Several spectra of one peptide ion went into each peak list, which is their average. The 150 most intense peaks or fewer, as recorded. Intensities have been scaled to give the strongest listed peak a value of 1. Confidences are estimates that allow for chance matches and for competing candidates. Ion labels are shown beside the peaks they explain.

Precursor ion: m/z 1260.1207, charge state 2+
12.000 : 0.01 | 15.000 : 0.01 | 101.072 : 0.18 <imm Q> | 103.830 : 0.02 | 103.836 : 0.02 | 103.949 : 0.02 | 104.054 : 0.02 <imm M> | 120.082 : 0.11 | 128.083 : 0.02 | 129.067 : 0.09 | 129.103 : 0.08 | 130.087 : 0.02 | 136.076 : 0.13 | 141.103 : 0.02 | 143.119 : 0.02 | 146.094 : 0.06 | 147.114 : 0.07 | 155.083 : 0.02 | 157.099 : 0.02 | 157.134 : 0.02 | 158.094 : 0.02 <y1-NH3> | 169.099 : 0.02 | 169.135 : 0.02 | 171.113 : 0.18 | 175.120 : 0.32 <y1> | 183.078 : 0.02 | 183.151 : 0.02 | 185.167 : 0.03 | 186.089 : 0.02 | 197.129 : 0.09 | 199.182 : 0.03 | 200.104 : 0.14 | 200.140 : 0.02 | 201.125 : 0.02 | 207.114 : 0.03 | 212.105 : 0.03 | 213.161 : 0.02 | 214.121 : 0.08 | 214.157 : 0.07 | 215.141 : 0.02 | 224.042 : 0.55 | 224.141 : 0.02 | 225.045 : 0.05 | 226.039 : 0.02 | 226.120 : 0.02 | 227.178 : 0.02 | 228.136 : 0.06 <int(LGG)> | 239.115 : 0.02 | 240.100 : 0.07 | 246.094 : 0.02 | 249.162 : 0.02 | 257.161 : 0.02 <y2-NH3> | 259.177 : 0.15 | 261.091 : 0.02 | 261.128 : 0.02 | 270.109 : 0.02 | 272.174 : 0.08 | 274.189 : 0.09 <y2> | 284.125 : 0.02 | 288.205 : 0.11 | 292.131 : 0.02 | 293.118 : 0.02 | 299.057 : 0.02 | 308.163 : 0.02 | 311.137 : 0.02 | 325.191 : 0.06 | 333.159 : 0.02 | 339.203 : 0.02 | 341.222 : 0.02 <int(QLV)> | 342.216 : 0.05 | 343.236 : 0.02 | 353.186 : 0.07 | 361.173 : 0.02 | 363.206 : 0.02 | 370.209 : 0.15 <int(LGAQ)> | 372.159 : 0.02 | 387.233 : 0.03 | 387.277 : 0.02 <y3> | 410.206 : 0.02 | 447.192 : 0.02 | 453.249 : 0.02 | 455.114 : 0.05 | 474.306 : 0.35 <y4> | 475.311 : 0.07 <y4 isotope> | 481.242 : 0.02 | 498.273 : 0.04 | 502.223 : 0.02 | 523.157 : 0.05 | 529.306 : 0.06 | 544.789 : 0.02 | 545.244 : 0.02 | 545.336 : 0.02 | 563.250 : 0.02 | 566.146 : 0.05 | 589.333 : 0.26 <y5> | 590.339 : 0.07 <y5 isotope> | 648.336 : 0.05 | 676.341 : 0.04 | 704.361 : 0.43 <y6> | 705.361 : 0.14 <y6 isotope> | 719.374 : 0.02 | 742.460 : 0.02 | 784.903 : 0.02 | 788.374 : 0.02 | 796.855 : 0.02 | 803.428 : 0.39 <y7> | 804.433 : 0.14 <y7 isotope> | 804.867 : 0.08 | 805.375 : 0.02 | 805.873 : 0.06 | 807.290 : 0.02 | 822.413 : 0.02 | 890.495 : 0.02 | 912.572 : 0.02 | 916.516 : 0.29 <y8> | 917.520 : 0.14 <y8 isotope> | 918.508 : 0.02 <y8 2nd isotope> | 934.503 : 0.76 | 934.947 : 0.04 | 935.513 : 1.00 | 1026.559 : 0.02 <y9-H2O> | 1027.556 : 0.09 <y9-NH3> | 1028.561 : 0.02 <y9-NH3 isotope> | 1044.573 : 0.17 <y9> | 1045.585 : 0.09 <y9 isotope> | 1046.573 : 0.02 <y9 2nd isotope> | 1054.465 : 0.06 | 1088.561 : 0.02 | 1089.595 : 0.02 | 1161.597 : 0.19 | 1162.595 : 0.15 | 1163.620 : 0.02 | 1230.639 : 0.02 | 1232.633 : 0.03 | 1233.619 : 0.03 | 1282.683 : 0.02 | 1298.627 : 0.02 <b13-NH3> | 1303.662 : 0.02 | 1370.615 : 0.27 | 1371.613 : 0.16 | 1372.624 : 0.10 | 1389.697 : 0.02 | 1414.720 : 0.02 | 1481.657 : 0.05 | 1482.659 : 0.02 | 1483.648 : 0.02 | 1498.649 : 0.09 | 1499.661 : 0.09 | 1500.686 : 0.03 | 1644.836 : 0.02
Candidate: SDLGGTMRLGAQQC(cam)QLVDDSLVR, probability 90%
PTMs: carbamidomethylation on C14
Matched intensity: 33%
Cleavages seen: 9 of 22
Species: Escherichia coli
Residues whose order the peaks leave open: S1-C14

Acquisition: Sample from Escherichia coli. Which fragmentation method? HCD.